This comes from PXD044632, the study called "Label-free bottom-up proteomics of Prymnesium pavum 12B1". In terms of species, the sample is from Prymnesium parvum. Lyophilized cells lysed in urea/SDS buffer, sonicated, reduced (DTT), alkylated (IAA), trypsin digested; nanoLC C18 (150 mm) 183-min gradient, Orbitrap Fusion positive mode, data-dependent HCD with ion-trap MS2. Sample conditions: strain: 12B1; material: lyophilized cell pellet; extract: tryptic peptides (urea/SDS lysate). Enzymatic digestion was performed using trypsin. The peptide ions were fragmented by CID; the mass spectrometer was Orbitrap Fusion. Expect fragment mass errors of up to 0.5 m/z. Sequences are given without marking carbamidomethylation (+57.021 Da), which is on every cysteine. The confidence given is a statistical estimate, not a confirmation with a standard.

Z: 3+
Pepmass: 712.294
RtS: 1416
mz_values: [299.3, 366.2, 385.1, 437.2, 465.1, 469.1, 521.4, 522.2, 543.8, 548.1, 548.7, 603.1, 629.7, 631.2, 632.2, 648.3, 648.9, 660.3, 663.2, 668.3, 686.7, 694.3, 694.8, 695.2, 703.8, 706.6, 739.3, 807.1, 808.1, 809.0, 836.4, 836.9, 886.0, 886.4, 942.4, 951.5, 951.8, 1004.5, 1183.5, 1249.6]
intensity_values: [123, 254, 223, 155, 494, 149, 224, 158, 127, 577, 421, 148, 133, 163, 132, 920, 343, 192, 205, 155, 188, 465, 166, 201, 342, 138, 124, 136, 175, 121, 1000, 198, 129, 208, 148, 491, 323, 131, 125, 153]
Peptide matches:
- SMM[Oxidation]VGQNGQGNQGHDQSMGR, low
- SM[Oxidation]MVGQNGQGNQGHDQSMGR, low
From protein: Protein krueppel (AB1Y20_022924, A0AB34JFL2)
Protein positions: 395-414
Organism: Prymnesium parvum
Ion assignments (first sequence):
366.2	b3
437.2	a4
465.1	b4
648.9	y12-H2O^2+
686.7	y13^2+
706.6	parent-H2O^3+
836.4	y16^2+